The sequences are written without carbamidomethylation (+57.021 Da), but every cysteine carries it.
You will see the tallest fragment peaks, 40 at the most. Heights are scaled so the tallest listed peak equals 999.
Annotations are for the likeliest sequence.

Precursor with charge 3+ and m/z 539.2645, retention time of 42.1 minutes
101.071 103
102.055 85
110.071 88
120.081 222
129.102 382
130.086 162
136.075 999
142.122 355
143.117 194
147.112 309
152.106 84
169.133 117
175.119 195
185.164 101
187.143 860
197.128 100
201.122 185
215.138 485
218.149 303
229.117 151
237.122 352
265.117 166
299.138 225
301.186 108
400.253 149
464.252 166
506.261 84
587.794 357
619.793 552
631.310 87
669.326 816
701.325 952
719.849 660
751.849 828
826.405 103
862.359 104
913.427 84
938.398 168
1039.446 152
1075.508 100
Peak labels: 147.112 is y1 +K | 218.149 is y2 +A | 464.252 is y4 +VM[+15.9949] | 1075.508 is y9 | 619.793 is y10^2+ +Y | 701.325 is y11^2+ +Y | 751.849 is y12^2+ +T | 215.138 is b2 +IT | 669.326 is b5 +YYQ | 129.102 is y1-18 | 130.086 is y1-17 | 201.122 is y2-17 | 301.186 is y3-64 | 400.253 is y4-64 | 587.794 is y10-64^2+ | 719.849 is y12-64^2+ | 197.128 is b2-18 | 187.143 is a2 | 237.122 is int. TY-28 | 265.117 is int. TY | 101.071 is Imm-Q | 136.075 is Imm-Y
Call: ITYYQDRPDVM[+15.9949]AK, high
Modifications: oxidation on M11; Intensity explained: 78%; Taxon: Marchantia polymorpha; Measured neutral mass: 1614.772 Da

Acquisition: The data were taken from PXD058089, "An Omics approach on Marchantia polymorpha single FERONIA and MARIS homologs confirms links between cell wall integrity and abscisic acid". Sampled organism(s): Marchantia polymorpha. Sample details: run type: fraction series; material: thallus with rhizoids; pooled conditions: Tak-1, Tak-2, Mpfer-1, Mpmri-1; extract: strong cation exchange fractionation; fraction: SCX fraction 7. For digestion, trypsin was used. Recorded with HCD fragmentation (instrument: Q Exactive Plus).